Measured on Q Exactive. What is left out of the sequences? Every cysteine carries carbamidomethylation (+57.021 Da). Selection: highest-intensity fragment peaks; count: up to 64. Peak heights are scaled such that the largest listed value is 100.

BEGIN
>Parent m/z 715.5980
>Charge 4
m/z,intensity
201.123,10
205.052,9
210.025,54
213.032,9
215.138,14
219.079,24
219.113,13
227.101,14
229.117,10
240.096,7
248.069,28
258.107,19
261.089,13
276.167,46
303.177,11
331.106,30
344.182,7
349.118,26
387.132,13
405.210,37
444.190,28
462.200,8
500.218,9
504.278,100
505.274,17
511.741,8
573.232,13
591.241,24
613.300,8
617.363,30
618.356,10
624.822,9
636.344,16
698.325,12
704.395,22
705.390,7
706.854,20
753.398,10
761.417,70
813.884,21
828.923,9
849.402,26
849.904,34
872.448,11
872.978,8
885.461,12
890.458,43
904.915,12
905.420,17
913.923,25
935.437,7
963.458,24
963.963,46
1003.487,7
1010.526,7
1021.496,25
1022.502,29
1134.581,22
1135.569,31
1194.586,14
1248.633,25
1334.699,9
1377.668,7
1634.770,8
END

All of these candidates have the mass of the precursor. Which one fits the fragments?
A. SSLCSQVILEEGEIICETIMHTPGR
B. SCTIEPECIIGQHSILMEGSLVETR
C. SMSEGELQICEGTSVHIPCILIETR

Best fit: B
Matched b and y ions: 1 for A, 16 for B and 3 for C.

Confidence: 99%
Annotated peaks: 504.28 y4, 761.42 y7, 276.17 y2, 890.46 y8, 405.21 y3, 1135.57 y10 iso1, 617.36 y5, 331.11 b3-H2O, 1022.50 y9 iso1, 444.19 b4-H2O, 248.07 b2, 349.12 b3, 1021.50 y9, 591.24 b5, 1134.58 y10, 704.40 y6, 505.27 y4 iso1, 215.14 internal TI, 227.10 internal EP, 387.13 internal PEC, 261.09 internal ME, 573.23 b5-H2O, 885.46 y16++, 872.45 y8-H2O, 229.12 internal VE, 201.12 internal SI, 618.36 y5 iso1, 500.22 internal PECI, 1334.70 y12, 828.92 y15++, 613.30 internal PECII, 462.20 b4, 1377.67 y24-H2O++, 705.39 y6 iso1, 1003.49 y9-H2O, 344.18 internal TIE